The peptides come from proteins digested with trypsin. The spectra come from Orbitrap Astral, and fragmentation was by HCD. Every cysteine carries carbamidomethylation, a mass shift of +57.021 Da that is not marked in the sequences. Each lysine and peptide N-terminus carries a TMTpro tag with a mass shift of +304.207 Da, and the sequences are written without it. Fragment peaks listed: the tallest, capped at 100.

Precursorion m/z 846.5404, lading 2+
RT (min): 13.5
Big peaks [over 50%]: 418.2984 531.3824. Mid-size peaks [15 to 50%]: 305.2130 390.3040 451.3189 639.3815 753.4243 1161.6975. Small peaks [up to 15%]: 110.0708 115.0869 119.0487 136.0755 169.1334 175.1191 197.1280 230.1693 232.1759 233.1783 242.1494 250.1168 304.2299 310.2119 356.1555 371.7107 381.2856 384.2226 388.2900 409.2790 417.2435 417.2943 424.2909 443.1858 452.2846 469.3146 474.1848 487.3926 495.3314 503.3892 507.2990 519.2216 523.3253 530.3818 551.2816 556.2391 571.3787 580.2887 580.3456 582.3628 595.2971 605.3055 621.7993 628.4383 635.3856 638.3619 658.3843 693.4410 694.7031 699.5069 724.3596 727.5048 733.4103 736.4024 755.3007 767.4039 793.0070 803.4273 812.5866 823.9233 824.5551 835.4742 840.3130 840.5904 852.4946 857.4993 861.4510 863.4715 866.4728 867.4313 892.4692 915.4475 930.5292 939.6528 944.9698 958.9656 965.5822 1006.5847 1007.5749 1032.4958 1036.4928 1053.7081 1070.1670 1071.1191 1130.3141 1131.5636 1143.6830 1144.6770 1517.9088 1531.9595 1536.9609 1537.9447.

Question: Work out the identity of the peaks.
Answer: 169.1334 internal-PV-CO | 197.1280 internal-PV | 305.2130 intact tag | 310.2119 internal-IPV | 384.2226 internal-LVNG | 390.3040 a1+ | 409.2790 internal-PVLV | 418.2984 b1+ | 451.3189 y1+ | 503.3892 a2+ | 523.3253 internal-PVLVN | 531.3824 b2+ | 580.3456 internal-PVLVNG | 582.3628 y2+ | 628.4383 b3+ | 639.3815 y3+ | 699.5069 a4+ | 727.5048 b4+ | 736.4024 y4-NH3+ | 753.4243 y4+ | 835.4742 y5-NH3+ | 840.5904 b5+ | 852.4946 y5+ | 939.6528 b6+ | 965.5822 y6+ | 1053.7081 b7+ | 1144.6770 y8-NH3+ | 1161.6975 y8+

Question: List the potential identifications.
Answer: LIPVLVNGMK (confident)

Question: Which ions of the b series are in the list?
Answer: b1, b2, b3, b4, b5, b6 and b7.

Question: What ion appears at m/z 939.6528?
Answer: The peak at m/z 939.6528 is assigned to b6+, which represents the first 6 residues (LIPVLV), charge 1+.